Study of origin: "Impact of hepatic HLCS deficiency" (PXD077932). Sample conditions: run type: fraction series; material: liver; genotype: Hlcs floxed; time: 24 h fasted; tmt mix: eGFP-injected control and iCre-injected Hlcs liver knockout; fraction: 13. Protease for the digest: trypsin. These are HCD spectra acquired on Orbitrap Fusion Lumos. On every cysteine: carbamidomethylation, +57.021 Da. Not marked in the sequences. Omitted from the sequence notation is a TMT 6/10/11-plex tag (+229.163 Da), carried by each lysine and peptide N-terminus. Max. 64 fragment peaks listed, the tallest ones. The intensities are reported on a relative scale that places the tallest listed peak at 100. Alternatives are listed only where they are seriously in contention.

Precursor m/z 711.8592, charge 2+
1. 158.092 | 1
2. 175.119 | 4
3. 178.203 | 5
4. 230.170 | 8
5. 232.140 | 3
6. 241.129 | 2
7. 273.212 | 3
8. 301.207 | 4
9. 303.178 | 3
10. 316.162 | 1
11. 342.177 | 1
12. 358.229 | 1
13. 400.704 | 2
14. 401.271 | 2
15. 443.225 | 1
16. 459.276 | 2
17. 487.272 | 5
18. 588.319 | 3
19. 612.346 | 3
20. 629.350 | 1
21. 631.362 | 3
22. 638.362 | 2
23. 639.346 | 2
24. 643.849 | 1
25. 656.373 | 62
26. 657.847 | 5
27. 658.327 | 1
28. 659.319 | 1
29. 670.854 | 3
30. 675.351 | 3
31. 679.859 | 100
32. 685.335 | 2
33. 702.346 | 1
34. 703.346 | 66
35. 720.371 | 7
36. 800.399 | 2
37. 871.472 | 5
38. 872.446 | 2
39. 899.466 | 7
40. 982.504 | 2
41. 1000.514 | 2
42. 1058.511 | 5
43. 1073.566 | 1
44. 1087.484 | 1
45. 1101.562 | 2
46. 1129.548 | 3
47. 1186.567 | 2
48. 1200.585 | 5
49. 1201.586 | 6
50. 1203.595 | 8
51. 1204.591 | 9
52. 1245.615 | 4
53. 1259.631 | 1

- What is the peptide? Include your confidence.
  1) AGETDPVTTM(+15.99)R, 0.99

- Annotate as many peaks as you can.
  {"y1-NH3": 158.092, "y1": 175.119, "cleaved tag": 230.170, "a1": 273.212, "b1": 301.207, "b2": 358.229, "a3": 459.276, "b3": 487.272, "b4": 588.319, "y6-CH4SO": 656.373, "a5": 675.351, "parent-CH4SO^2": 679.859, "b5-H2O": 685.335, "b5": 703.346, "y6": 720.371, "b6": 800.399, "a7": 871.472, "y8-CH4SO": 872.446, "b7": 899.466, "b8-H2O": 982.504, "b8": 1000.514, "y10-CH4SO": 1058.511, "a9": 1073.566, "b9": 1101.562}

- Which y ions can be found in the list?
  y1 and y6.

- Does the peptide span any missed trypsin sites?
  The peptide contains none.

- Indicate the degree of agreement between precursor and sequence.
  Theory gives m/z 711.8584; the error is then +1.1 ppm.

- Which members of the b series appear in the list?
  b1, b2, b3, b4, b5, b6, b7, b8 and b9.